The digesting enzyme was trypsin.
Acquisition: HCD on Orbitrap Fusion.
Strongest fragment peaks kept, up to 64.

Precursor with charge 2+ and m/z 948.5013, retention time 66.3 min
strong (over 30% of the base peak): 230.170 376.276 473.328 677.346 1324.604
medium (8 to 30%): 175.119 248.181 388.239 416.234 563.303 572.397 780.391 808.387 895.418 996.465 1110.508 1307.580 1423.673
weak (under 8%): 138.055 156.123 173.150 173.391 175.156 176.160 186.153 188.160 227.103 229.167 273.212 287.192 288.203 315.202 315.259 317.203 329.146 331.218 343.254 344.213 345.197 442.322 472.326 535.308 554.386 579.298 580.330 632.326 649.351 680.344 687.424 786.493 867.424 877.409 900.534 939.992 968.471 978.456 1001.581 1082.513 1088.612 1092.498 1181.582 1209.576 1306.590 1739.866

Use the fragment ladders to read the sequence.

The neutral mass is 1894.988 Da for the 2+ precursor at m/z 948.5013.

The y ions, taken from the C-terminus, build up from water plus a proton (19.018):
y1 376.276: +357.258 = K(+229.16)
y2 473.328: +97.052 = P
y3 572.397: +99.069 = V
y4 687.424: +115.027 = D
y5 786.493: +99.069 = V
y6 900.534: +114.041 = N
y7 1001.581: +101.047 = T
y8 1088.612: +87.031 = S
Gap from the last y ion to MH+: 807.38 = an unread stretch

We read the b series from the N-terminus, starting from a proton (1.007):
b1 287.192: +286.185 = G with the terminal +229.16
b2 416.234: +129.042 = E
b3 563.303: +147.069 = F
b4 677.346: +114.043 = N
b5 808.387: +131.041 = M
b6 895.418: +87.031 = S
b7 996.465: +101.047 = T
b8 1110.508: +114.043 = N
b9 1209.576: +99.068 = V
b10 1324.604: +115.028 = D
b11 1423.673: +99.069 = V
The whole peptide (MH+ - H2O) lies 454.31 above the last b ion, matching possibly K(+229.16) + P

For the matched peptide, [+229.1629]-GEFNMSTNVDVPK[+229.1629], the calculated mass is 1894.986 Da.

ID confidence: very strong
Assignments:
* 230.17 = cleaved tag
* 287.19 = b1
* 329.15 = int NVD
* 376.28 = y1
* 388.24 = a2
* 416.23 = b2
* 473.33 = y2
* 535.31 = a3
* 554.39 = y3-H2O
* 563.30 = b3
* 572.40 = y3
* 649.35 = a4
* 677.35 = b4
* 687.42 = y4
* 780.39 = a5
* 786.49 = y5
* 808.39 = b5
* 867.42 = a6
* 877.41 = b6-H2O
* 895.42 = b6
* 900.53 = y6
* 939.99 = p-NH3++
* 968.47 = a7
* 978.46 = b7-H2O
* 996.47 = b7
* 1001.58 = y7
* 1082.51 = a8
* 1088.61 = y8
* 1092.50 = b8-H2O
* 1110.51 = b8
* 1181.58 = a9
* 1209.58 = b9
* 1306.59 = b10-H2O
* 1307.58 = b10-NH3
* 1324.60 = b10
* 1423.67 = b11